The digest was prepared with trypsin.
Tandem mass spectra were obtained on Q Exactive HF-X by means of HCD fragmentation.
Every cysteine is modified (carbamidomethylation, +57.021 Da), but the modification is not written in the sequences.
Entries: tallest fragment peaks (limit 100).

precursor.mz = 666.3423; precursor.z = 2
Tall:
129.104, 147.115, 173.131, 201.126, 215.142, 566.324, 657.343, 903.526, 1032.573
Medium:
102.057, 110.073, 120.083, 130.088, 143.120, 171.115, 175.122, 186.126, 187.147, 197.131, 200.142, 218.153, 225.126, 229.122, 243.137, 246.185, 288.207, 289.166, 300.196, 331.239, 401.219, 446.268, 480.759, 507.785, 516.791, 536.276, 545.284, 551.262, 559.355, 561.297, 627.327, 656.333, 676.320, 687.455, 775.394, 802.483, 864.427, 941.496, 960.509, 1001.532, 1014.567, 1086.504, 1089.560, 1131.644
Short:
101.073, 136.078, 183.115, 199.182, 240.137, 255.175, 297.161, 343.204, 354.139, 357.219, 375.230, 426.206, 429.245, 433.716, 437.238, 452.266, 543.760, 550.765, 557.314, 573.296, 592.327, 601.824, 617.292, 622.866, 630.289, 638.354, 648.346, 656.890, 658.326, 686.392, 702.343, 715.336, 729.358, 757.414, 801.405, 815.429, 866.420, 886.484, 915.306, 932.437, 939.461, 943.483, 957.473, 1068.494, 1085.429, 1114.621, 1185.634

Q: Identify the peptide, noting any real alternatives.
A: ELEGKVDADEVK, probability 90%

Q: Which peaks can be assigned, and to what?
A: a(1) at 102.057; y(1)-18 at 129.104; y(1)-17 at 130.088; y(1) at 147.115; a(2) at 215.142; b(2)-18 at 225.126; b(2) at 243.137; y(2) at 246.185; KVD internal at 343.204; y(3)-18 at 357.219; y(3) at 375.230; y(9)^2+ at 480.759; y(10)-18^2+ at 536.276; b(10)^2+ at 543.760; y(10)^2+ at 545.284; y(5) at 561.297; y(11)^2+ at 601.824; b(6)-18 at 638.354; prec-18^2+ at 657.343; y(6) at 676.320; y(7) at 775.394; b(9)-18 at 939.461; y(9)-17 at 943.483; b(9) at 957.473; y(9) at 960.509; b(10)-18 at 1068.494; b(10) at 1086.504; y(10) at 1089.560

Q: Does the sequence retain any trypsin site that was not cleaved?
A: No cut occurred after K5, so the count is 1.

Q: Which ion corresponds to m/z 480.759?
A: The peak at m/z 480.759 is the ion y(9)^2+, which here means the last 9 residues (GKVDADEVK), charge 2+.

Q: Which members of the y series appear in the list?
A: y1, y2, y3, y5, y6, y7, y9, y10 and y11.